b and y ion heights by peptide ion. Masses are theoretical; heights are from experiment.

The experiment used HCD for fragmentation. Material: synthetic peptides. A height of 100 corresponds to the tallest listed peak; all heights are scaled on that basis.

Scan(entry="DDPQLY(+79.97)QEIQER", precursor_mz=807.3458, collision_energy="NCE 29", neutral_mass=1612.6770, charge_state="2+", data={
    175.12: (5, "y(1)+"),
    304.16: (4, "y(2)+"),
    328.11: (2, "b(3)+"),
    432.22: (11, "y(3)+"),
    456.17: (9, "b(4)+"),
    545.30: (5, "y(4)+"),
    569.26: (6, "b(5)+"),
    643.79: (2, "y(9)++"),
    674.35: (5, "y(5)+"),
    692.32: (100, "y(10)++"),
    802.41: (14, "y(6)+"),
    812.29: (4, "b(6)+"),
    1045.44: (34, "y(7)+"),
    1158.52: (30, "y(8)+"),
    1182.47: (1, "b(9)+"),
    1383.63: (2, "y(10)+")
})

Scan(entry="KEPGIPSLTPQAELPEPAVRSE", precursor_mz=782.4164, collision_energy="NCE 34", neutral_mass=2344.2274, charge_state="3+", data={
    148.06: (4, "y(1)+"),
    258.14: (7, "b(2)+"),
    329.68: (15, "y(6)++"),
    355.20: (2, "b(3)+"),
    391.19: (5, "y(3)+"),
    442.73: (11, "y(8)++"),
    462.26: (2, "b(9)++"),
    490.26: (3, "y(4)+"),
    499.27: (3, "y(9)++"),
    525.30: (29, "b(5)+"),
    561.30: (4, "y(5)+"),
    574.82: (3, "b(11)++"),
    610.34: (5, "b(12)++"),
    622.36: (2, "b(6)+"),
    658.35: (62, "y(6)+"),
    674.86: (3, "b(13)++"),
    709.39: (3, "b(7)+"),
    711.86: (3, "y(13)++"),
    731.40: (1, "b(14)++"),
    787.39: (6, "y(7)+"),
    822.47: (5, "b(8)+"),
    884.45: (100, "y(8)+"),
    923.52: (17, "b(9)+"),
    997.53: (9, "y(9)+"),
    1126.57: (5, "y(10)+"),
    1148.63: (2, "b(11)+"),
    1197.61: (5, "y(11)+"),
    1348.71: (2, "b(13)+"),
    1422.72: (2, "y(13)+")
})

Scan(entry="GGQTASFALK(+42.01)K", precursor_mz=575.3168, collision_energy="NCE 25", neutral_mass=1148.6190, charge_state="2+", data={
    115.05: (8, "b(2)+"),
    147.11: (17, "y(1)+"),
    243.11: (27, "b(3)+"),
    317.22: (21, "y(2)+"),
    344.16: (23, "b(4)+"),
    415.19: (20, "b(5)+"),
    430.30: (15, "y(3)+"),
    501.34: (23, "y(4)+"),
    502.23: (5, "b(6)+"),
    518.30: (9, "y(9)++"),
    546.81: (2, "y(10)++"),
    648.41: (28, "y(5)+"),
    649.29: (2, "b(7)+"),
    720.33: (3, "b(8)+"),
    735.44: (100, "y(6)+"),
    806.48: (61, "y(7)+"),
    833.42: (3, "b(9)+"),
    907.52: (63, "y(8)+"),
    1003.52: (5, "b(10)+")
})

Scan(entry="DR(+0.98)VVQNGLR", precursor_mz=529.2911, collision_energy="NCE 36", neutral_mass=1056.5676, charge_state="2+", data={
    175.12: (12, "y(1)+"),
    273.12: (27, "b(2)+"),
    288.20: (2, "y(2)+"),
    294.17: (2, "y(5)++"),
    343.70: (2, "y(6)++"),
    345.22: (10, "y(3)+"),
    372.19: (9, "b(3)+"),
    442.24: (6, "b(8)++"),
    459.27: (22, "y(4)+"),
    471.78: (1, "y(8)++"),
    587.33: (60, "y(5)+"),
    686.39: (100, "y(6)+"),
    785.46: (70, "y(7)+")
})

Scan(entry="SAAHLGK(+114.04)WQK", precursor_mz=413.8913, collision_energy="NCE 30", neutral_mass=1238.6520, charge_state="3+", data={
    147.11: (100, "y(1)+"),
    159.08: (51, "b(2)+"),
    275.17: (14, "y(2)+"),
    352.20: (40, "y(4)++"),
    367.17: (28, "b(4)+"),
    390.21: (6, "b(7)++"),
    437.25: (5, "y(6)++"),
    461.25: (29, "y(3)+"),
    480.26: (10, "b(5)+"),
    505.78: (60, "y(7)++"),
    541.30: (57, "y(8)++"),
    576.82: (41, "y(9)++"),
    703.39: (34, "y(4)+"),
    760.41: (63, "y(5)+"),
    779.42: (5, "b(7)+"),
    873.49: (61, "y(6)+"),
    1010.55: (4, "y(7)+")
})